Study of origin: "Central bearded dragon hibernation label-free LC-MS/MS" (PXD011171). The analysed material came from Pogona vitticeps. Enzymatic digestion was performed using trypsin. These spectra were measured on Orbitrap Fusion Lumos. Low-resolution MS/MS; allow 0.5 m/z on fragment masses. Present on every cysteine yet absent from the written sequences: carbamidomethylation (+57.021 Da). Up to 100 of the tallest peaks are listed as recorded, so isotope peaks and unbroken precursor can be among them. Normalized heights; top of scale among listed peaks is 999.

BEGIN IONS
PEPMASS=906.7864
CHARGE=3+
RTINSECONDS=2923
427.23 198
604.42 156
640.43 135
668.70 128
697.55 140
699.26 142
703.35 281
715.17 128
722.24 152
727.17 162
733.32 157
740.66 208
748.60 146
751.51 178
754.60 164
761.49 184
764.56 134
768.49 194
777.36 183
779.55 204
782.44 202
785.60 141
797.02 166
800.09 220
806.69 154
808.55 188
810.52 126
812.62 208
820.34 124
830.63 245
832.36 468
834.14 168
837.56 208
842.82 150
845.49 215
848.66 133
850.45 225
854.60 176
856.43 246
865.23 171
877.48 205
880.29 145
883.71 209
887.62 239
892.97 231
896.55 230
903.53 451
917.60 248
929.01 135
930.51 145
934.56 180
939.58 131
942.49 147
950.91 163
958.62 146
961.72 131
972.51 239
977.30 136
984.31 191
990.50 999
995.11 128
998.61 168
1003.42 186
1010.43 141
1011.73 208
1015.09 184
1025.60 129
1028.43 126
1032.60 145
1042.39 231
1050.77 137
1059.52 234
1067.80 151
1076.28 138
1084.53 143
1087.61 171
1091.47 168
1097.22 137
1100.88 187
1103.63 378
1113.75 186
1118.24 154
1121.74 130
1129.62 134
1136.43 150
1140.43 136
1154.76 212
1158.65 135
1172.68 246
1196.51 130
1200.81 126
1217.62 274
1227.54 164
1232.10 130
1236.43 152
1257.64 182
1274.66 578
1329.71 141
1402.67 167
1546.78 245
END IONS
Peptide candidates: {"EFQQKQQAALGSQGNLSAEVEAQTR": "very high"}
Modifications: none
Formula: C113H184N36O42
Monoisotopic mass: 2717.3369 Da
Precursor error: +0.2 ppm
Cleavages seen: 11 of 24
Protein match: V-type proton ATPase subunit G (ATP6V1G2, A0A6J0V1K6)
Residues: 54-78
Protein's organism: Pogona vitticeps
Precursor neutral mass: 2717.337 Da
Fragment annotation:
| m/z | ion |
|---|---|
| 604.42 | y5+ |
| 703.35 | y6+ |
| 832.36 | y7+ |
| 903.53 | y8+ |
| 990.50 | y9+ |
| 1103.63 | y10+ |
| 1217.62 | y11+ |
| 1274.66 | y12+ |
| 1402.67 | y13+ |
| 1546.78 | y15+ |
| 830.63 | y16++ |
| 1059.52 | b9+ |
| 1172.68 | b10+ |
| 751.51 | b14++ |
| 808.55 | b15++ |
| 865.23 | b16++ |
| 972.51 | y9-H2O+ |